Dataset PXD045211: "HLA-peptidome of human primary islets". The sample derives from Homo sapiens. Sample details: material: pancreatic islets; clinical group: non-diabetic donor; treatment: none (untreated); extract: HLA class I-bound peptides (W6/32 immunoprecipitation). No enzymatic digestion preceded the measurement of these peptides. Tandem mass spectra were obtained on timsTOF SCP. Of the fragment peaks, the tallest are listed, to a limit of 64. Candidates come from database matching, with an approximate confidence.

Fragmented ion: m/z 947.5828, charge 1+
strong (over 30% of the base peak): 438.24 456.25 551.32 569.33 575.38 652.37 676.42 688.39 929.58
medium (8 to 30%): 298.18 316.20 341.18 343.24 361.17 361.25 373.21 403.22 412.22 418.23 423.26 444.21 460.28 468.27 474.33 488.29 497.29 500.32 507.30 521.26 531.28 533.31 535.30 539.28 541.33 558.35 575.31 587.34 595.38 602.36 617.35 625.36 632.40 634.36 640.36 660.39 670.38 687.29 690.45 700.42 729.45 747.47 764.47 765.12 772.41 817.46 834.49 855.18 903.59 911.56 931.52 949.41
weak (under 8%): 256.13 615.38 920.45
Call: SLATTLTKI
Match confidence: 99%
Modifications: none
Backbone bonds with an ion: 6 of 8
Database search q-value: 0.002
Source protein: Coatomer subunit beta (COPB1, P53618)
Residues: 556-564
Taxon: Homo sapiens
Order taken from the database: S1-L2, K8-I9
Fragment assignments: 361.25 [y3] | 474.33 [y4] | 575.38 [y5] | 676.42 [y6] | 747.47 [y7] | 373.21 [b4] | 587.34 [b6] | 688.39 [b7] | 343.24 [y3-H2O] | 558.35 [y5-NH3] | 729.45 [y7-H2O] | 456.25 [b5-H2O] | 569.33 [b6-H2O] | 670.38 [b7-H2O] | 660.39 [a7] | 929.58 [p-H2O]